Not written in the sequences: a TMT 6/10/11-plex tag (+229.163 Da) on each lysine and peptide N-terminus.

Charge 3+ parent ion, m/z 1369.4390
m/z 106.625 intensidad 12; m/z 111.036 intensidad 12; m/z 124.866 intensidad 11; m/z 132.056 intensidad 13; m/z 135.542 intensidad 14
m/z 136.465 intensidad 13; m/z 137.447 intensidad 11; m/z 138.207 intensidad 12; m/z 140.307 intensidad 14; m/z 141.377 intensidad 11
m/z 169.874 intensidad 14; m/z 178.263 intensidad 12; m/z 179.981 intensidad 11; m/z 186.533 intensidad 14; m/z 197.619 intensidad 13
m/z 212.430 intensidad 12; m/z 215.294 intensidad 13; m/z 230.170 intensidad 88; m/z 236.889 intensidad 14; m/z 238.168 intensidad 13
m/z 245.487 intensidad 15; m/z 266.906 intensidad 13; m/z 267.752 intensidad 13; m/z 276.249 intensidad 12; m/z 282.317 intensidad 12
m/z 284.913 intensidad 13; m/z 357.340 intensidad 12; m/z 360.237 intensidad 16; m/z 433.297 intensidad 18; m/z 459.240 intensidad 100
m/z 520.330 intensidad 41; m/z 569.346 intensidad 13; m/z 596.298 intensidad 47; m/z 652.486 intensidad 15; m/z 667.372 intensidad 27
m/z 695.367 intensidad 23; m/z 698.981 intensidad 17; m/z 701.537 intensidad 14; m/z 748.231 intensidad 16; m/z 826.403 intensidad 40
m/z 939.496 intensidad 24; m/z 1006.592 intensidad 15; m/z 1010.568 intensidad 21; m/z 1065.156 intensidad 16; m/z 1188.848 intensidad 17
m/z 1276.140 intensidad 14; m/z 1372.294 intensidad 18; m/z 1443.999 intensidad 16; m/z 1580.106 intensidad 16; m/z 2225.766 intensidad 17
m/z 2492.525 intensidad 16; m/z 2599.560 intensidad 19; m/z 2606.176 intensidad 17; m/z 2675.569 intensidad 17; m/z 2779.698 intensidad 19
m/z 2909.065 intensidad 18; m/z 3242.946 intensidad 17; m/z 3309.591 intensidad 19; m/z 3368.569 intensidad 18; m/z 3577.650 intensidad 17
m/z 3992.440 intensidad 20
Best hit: GGDHVMLMGLTKPLKEGDEIALTLTFESGK with an M+2 precursor
Confidence: high, 90%
Calculated monoisotopic mass: 4103.2822 Da
Explained intensity: 36%
Peaks accounted for:
- y2, 433.297
- y3, 520.330
- y7, 1010.568
- b3, 459.240
- b4, 596.298
- b5, 695.367
- b6, 826.403
- b7, 939.496
- a5, 667.372
- cleaved tag, 230.170

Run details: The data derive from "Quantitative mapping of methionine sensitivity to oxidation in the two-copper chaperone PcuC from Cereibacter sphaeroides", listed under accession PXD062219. Source species: Cereibacter sphaeroides. Experimental condition: material: purified recombinant protein (PcuC). The peptides result from digestion with trypsin. Data were collected on Q Exactive.